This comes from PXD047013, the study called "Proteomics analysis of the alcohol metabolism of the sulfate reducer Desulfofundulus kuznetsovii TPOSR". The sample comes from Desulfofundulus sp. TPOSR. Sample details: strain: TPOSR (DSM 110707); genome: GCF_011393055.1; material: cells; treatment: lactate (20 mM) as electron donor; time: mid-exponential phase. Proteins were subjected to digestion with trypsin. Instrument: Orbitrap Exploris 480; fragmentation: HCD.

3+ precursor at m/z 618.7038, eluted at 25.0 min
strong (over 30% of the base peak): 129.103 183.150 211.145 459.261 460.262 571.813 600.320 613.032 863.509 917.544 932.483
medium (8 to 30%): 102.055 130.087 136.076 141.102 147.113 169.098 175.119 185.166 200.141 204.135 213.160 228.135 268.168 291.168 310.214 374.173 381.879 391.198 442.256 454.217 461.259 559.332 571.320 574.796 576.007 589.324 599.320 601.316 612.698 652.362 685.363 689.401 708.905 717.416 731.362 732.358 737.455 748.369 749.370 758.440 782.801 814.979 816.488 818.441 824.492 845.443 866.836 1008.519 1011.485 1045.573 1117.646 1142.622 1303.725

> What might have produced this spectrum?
{"KPIVIGESITVKELAEK": "99%"}

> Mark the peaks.
- 147.113: y1
- 589.324: y5
- 717.416: y6
- 816.488: y7
- 917.544: y8
- 1117.646: y10
- 559.332: y10^2+
- 1303.725: y12
- 652.362: y12^2+
- 708.905: y13^2+
- 758.440: y14^2+
- 814.979: y15^2+
- 863.509: y16^2+
- 576.007: y16^3+
- 737.455: b7
- 824.492: b8
- 129.103: y1-18
- 130.087: y1-17
- 571.320: y5-18
- 211.145: b4-17^2+
- 689.401: b13-17^2+
- 612.698: precursor-18^3+
- 613.032: precursor-17^3+
- 310.214: int. PIV
- 102.055: imm E